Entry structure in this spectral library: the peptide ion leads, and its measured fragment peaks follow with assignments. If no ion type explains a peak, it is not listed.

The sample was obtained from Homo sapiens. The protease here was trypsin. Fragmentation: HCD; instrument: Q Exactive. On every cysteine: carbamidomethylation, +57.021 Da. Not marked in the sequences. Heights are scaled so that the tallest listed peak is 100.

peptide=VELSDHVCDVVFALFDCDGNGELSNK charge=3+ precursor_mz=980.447
mz 215.139 abund 12.37 "int(EL-28)"
mz 219.114 abund 16.71 "int(FA)"
mz 229.118 abund 17.67 "b2"
mz 243.134 abund 18.97 "int(EL)"
mz 244.130 abund 17.29 "y2-17"
mz 261.156 abund 39.77 "y2"
mz 300.155 abund 13.90 "int(GEL)"
mz 330.167 abund 13.91 "int(ELS)"
mz 348.188 abund 62.88 "y3"
mz 461.272 abund 46.43 "y4"
mz 528.226 abund 20.47 "b9^2+"
mz 577.763 abund 31.15 "b10^2+"
mz 627.300 abund 11.80 "b11^2+"
mz 647.338 abund 18.24 "y6"
mz 780.386 abund 36.50 "b7"
mz 818.406 abund 46.93 "y8"
mz 933.414 abund 14.20 "y9"
mz 940.428 abund 15.82 "b8"
mz 1055.448 abund 78.16 "b9"
mz 1093.456 abund 16.28 "y10"
mz 1094.456 abund 20.59 "y10 isotope"
mz 1154.517 abund 100.00 "b10"
mz 1208.490 abund 37.75 "y11"
mz 1253.589 abund 89.30 "b11"
mz 1355.565 abund 57.66 "y12"
mz 1400.653 abund 17.96 "b12"
Match confidence: firm

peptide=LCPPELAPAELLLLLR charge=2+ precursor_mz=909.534
mz 133.043 abund 5.13 "imm C(cam)"
mz 175.119 abund 24.23 "y1"
mz 195.113 abund 4.43 "int(PP)"
mz 199.108 abund 6.73 "int(PE-28)"
mz 227.102 abund 28.47 "int(PE)"
mz 243.133 abund 3.92 "int(EL)"
mz 246.127 abund 8.01 "a2"
mz 274.122 abund 16.25 "b2"
mz 288.202 abund 4.51 "y2"
mz 324.156 abund 18.97 "int(PPE)"
mz 340.186 abund 24.26 "int(PEL)"
mz 411.223 abund 21.40 "int(PELA)"
mz 508.276 abund 28.88 "int(PPELA)"
mz 724.449 abund 5.52 "y13^2+"
mz 772.973 abund 92.04 "y14^2+"
mz 1037.669 abund 100.00 "y9"
mz 1108.700 abund 37.74 "y10"
mz 1221.781 abund 15.88 "y11"
mz 1350.833 abund 4.19 "y12"
mz 1447.882 abund 24.04 "y13"
Match confidence: firm